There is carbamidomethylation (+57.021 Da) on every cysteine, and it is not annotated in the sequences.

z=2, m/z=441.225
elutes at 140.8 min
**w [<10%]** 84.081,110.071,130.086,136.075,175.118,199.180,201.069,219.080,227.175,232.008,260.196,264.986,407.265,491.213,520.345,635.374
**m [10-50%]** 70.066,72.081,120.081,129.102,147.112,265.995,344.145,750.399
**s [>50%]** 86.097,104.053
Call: MDDLFLK
Assignment confidence: more likely than not
Alternatives: MDDLFIK (less likely)
Precursor neutral mass: 880.435 Da
Peak identities for the first candidate: y1 (147.112), y2 (260.196), y3 (407.265), y4 (520.345), y5 (635.374), y6 (750.399), y1-18 (129.102), y1-17 (130.086), a2 (219.080), int(DDL) (344.145), int(DDLF) (491.213), imm. K-17 (84.081), imm. L/I (86.097), imm. M (104.053), imm. F (120.081)

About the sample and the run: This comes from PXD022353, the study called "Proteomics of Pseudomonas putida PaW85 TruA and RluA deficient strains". The sample originates from Pseudomonas putida KT2440. Recorded for this sample: strain: PaW85 (KT2440 isogenic); material: whole cells; genotype: rluA deletion; medium: M9 glucose + casamino acids; time: mid-log phase. Digestion was done with trypsin. Spectra from LTQ Orbitrap XL.